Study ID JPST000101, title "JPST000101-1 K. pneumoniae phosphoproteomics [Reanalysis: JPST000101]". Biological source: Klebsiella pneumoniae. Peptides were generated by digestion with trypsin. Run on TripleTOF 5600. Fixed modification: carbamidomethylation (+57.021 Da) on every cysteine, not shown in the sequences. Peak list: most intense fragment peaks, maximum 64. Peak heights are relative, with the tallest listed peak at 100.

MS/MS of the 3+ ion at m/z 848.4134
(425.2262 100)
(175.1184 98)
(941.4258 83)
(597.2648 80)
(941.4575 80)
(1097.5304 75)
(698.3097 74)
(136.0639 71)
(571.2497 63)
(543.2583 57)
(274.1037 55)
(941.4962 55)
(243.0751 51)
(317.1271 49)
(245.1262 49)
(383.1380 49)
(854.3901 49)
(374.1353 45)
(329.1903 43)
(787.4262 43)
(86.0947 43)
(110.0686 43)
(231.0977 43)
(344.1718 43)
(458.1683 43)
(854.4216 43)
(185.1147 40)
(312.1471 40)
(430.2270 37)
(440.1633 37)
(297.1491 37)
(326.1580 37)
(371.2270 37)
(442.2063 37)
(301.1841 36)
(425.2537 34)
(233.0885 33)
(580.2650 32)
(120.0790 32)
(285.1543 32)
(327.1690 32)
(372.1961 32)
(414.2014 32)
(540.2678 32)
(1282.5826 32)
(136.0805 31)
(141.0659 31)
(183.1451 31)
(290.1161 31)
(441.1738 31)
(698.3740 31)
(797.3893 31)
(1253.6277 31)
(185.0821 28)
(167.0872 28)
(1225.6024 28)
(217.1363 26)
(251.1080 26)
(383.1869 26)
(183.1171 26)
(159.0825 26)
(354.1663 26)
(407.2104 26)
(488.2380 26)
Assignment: EMGTGLVVTELMGQGVSGVTGDYSR
ID confidence: highly likely
Competing matches: nothing close
Theoretical neutral mass: 2542.2043 Da
Mass error: +5.5 ppm
Share of listed intensity explained: 39%
Explained peaks: 175.1184 -> y1, 597.2648 -> y5, 698.3097 -> y6, 797.3893 -> y7, 854.3901 -> y8, 941.4258 -> y9, 1097.5304 -> y11, 1225.6024 -> y12, 1282.5826 -> y13, 245.1262 -> y2-NH3, 407.2104 -> y3-H2O, 540.2678 -> y11-H2O++, 243.0751 -> b2-H2O, 458.1683 -> b5-H2O, 571.2497 -> b6-H2O, 290.1161 -> a3, 274.1037 -> int TGD, 285.1543 -> int QGV, 317.1271 -> int MGQ, 371.2270 -> int TGLV, 86.0947 -> immonium L/I